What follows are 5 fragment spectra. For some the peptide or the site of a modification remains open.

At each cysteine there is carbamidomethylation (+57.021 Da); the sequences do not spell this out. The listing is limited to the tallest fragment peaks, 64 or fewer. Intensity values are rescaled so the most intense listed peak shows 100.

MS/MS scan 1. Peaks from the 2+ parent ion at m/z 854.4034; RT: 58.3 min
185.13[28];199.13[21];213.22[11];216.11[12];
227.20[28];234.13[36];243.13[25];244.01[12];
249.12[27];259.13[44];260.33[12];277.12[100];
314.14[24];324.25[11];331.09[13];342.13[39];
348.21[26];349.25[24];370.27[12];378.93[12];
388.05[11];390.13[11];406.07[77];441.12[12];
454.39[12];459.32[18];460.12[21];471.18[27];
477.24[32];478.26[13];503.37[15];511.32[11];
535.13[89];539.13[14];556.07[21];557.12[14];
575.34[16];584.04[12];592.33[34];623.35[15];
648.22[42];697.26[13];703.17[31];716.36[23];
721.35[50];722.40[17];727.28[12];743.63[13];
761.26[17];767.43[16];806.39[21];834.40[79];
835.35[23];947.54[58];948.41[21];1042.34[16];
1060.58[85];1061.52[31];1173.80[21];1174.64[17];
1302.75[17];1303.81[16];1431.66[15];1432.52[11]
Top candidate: M[Oxidation]EEEILLLEDQN[Deamidated]SK
Assignment confidence: 75%
Also possible: M[Oxidation]EEEILLLEDQ[Deamidated]NSK (confidence 25%)
The site of the modification is ambiguous.
From protein: Myosin-10 (MYH10, P35580)
Species: Homo sapiens
Measured neutral mass: 1706.792 Da
Labelled peaks (best match):
216.11: y2-H2O
234.13: y2
249.12: a2
259.13: b2-H2O
277.12: b2
331.09: y3-H2O
388.05: b3-H2O
406.07: b3
459.32: y4-H2O
477.24: y4
478.26: y4 13C
535.13: b4
575.34: y5-NH3
592.33: y5
648.22: b5
716.36: y12(2+)
721.35: y6
722.40: y6 13C
761.26: b6
834.40: y7
835.35: y7 13C
947.54: y8
948.41: y8 13C
1060.58: y9
1061.52: y9 13C
1173.80: y10
1174.64: y10 13C
1302.75: y11
1303.81: y11 13C
1431.66: y12
1432.52: y12 13C

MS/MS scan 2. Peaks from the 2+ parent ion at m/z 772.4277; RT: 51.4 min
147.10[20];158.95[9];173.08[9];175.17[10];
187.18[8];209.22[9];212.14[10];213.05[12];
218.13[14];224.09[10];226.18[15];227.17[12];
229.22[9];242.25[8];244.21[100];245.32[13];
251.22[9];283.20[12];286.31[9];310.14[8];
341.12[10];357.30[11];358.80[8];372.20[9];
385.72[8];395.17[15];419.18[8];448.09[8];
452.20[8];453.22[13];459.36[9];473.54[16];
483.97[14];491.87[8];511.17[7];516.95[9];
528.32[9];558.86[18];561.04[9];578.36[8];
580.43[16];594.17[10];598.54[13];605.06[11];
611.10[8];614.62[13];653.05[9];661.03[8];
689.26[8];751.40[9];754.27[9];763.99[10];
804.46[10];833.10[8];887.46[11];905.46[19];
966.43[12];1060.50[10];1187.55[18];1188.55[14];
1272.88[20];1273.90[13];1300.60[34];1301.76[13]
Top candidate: Q[Deamidated]RYEILTPNAIPK
Assignment confidence: 98%
Calculated monoisotopic mass: 1542.8406 Da
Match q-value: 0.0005
Measured neutral mass: 1542.841 Da
Order not shown by the fragments: Q1-R2, Y3-E4, P8-A10
Labelled peaks:
147.10: y1
226.18: y2-H2O
244.21: y2
286.31: b2
357.30: y3
483.97: y9(2+)
578.36: b4
804.46: b6
887.46: b7-H2O
905.46: b7
966.43: y9
1187.55: b10
1188.55: b10 13C
1300.60: b11
1301.76: b11 13C

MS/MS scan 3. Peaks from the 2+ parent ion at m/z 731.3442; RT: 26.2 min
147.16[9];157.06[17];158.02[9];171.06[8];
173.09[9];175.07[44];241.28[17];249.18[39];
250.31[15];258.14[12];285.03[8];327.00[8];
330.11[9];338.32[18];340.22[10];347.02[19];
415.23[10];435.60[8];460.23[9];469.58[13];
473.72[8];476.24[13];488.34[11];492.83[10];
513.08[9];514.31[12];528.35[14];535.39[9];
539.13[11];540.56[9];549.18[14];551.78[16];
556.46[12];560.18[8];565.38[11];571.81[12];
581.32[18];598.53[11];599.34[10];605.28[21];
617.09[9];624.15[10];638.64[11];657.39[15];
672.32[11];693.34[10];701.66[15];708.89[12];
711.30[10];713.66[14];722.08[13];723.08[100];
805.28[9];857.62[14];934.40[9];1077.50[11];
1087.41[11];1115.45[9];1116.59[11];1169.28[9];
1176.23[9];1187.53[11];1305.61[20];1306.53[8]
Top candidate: RQ[Deamidated]LEEAEEEATR
Assignment confidence: 95%
Calculated monoisotopic mass: 1460.6743 Da
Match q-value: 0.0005
From protein: Myosin-10 (MYH10, P35580)
Species: Homo sapiens
Measured neutral mass: 1460.674 Da
Order not shown by the fragments: Q2-E4, A6-E7, A10-T11
Labelled peaks:
157.06: y1-H2O
175.07: y1
258.14: a2 or y2-H2O
330.11: y3-NH3
347.02: y3
476.24: y4
528.35: b4
605.28: y5
657.39: b5
711.30: b6-NH3
805.28: y7
934.40: y8
1115.45: b9
1305.61: y11
1306.53: y11 13C

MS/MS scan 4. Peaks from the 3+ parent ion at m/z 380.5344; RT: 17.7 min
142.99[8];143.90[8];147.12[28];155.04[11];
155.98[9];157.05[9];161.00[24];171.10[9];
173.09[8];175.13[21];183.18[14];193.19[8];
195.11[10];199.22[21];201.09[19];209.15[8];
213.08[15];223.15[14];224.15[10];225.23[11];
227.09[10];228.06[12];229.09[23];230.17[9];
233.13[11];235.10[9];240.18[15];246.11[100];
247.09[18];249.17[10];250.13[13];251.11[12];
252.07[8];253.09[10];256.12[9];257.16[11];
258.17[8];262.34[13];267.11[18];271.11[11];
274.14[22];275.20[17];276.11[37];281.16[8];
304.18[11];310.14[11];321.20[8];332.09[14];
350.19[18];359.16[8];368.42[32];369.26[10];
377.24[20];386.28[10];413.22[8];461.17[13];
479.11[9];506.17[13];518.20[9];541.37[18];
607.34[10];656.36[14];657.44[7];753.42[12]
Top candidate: CIIPN[Deamidated]HEKK
Assignment confidence: 99%
Calculated monoisotopic mass: 1138.5805 Da
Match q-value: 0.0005
From protein: Myosin-9 (MYH9, P35579)
Species: Homo sapiens
Measured neutral mass: 1138.581 Da
Order not shown by the fragments: C1-I2, H6-E7
Labelled peaks:
147.12: y1
246.11: a2
256.12: b2-H2O
271.11: y4(2+)
274.14: b2
275.20: y2
368.42: b6(2+) or y6-H2O(2+)
377.24: y6(2+)
386.28: y3-H2O
541.37: y4
656.36: y5
657.44: y5 13C
753.42: y6

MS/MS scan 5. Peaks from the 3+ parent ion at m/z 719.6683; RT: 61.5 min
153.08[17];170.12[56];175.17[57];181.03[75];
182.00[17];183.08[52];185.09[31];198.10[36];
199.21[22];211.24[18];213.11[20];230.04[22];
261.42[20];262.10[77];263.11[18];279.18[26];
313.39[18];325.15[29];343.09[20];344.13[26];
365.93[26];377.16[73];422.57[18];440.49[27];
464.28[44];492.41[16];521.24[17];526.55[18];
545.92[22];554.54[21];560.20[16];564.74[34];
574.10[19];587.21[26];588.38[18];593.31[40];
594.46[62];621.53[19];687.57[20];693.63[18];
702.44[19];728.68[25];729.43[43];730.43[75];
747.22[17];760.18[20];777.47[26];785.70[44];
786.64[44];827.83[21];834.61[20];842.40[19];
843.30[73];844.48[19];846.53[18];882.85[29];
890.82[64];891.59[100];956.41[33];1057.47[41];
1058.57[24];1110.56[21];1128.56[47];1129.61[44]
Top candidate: NM[Oxidation]DPLNDNVATLLHQ[Deamidated]SSDR
Assignment confidence: 90%
Also possible: NMDP[Oxidation]LNDNVATLLHQ[Deamidated]SSDR (confidence 5%)
The site of the modification is ambiguous.
Calculated monoisotopic mass: 2155.9804 Da
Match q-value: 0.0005
From protein: Myosin-10 (MYH10, P35580)
Species: Homo sapiens
Measured neutral mass: 2155.983 Da
Order not shown by the fragments: N1-M2, N6-V9, S16-D18
Labelled peaks (best match):
175.17: y1
262.10: b2
365.93: y6(2+)
377.16: y3 or b3
464.28: y4
564.74: y10(2+)
587.21: b5
593.31: y5
594.46: y16(3+)
730.43: y6
785.70: y14(2+)
842.40: y15(2+)
843.30: y7
844.48: y7 13C
890.82: y16(2+) or b16(2+)
956.41: y8
1057.47: y9
1058.57: y9 13C
1110.56: y10-H2O
1128.56: y10

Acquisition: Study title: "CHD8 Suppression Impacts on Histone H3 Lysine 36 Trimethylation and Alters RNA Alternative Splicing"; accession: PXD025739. The biological material was derived from Homo sapiens. Proteins were cut into peptides with trypsin. Instrument: Orbitrap Fusion; fragmentation: HCD. Fragment masses are of low resolution, good to about 0.5 m/z.